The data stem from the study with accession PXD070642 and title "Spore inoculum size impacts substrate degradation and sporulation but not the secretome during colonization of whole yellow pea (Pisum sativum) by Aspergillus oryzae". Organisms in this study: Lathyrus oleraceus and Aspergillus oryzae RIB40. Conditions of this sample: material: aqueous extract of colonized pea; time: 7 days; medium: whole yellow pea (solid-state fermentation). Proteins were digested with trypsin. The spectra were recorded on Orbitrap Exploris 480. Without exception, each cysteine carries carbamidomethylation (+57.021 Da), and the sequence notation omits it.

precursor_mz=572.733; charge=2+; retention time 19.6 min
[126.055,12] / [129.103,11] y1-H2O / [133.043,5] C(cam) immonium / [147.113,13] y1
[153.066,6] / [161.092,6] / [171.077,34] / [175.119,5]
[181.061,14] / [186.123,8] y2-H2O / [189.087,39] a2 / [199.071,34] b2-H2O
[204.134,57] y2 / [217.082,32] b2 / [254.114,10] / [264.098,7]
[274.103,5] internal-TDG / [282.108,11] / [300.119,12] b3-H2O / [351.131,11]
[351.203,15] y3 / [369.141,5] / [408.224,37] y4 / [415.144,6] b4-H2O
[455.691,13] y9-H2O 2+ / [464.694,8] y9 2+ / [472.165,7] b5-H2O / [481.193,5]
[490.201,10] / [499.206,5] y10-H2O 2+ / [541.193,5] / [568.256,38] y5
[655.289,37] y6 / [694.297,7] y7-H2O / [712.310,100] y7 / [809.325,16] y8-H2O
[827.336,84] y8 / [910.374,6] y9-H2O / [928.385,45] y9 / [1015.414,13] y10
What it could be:
#1 ESTDGSCGFGK, probability 99%
Formula: C45H69N13O20S
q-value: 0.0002